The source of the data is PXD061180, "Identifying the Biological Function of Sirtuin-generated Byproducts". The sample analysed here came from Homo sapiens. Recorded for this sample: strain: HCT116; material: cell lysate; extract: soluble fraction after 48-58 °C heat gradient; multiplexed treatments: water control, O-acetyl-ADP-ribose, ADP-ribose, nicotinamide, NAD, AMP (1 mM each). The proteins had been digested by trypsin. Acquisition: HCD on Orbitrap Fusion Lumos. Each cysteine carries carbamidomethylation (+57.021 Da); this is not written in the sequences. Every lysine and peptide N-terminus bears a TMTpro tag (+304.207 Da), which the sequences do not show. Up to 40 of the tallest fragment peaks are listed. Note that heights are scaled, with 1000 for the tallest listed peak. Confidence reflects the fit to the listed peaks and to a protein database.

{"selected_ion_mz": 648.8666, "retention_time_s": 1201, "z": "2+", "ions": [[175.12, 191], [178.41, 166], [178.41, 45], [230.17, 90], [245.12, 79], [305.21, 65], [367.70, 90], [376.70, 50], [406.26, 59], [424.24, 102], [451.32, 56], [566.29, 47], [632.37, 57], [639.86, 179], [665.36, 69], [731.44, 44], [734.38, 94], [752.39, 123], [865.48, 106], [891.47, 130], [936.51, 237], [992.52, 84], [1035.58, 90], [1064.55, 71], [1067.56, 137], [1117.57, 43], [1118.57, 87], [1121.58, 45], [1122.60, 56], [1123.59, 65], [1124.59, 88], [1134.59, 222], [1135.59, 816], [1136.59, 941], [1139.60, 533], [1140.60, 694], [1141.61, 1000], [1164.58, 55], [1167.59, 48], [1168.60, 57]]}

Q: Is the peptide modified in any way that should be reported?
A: No, there is none to report.

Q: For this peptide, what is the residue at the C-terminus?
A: R (arginine).

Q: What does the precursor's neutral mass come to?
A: (m/z − 1.00728) × 2 = 1295.719 Da.

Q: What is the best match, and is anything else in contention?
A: TCVSLAVSR
Match probability: 99%

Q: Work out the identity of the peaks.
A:
y1 +R	175.12
y6	632.37
y7 +V	731.44
y8 +C	891.47
b1 +T	406.26
b2 +C	566.29
b3 +V	665.36
b4 +S	752.39
b5 +L	865.48
b6 +A	936.51
b7 +V	1035.58
y2-NH3	245.12
b4-H2O	734.38
parent-H2O^2+	639.86
tag ion	305.21

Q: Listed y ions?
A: y1, y6, y7 and y8.

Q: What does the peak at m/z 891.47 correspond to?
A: m/z: 891.47 | Ion: y8 | Description: the last 8 residues (CVSLAVSR), charge 1+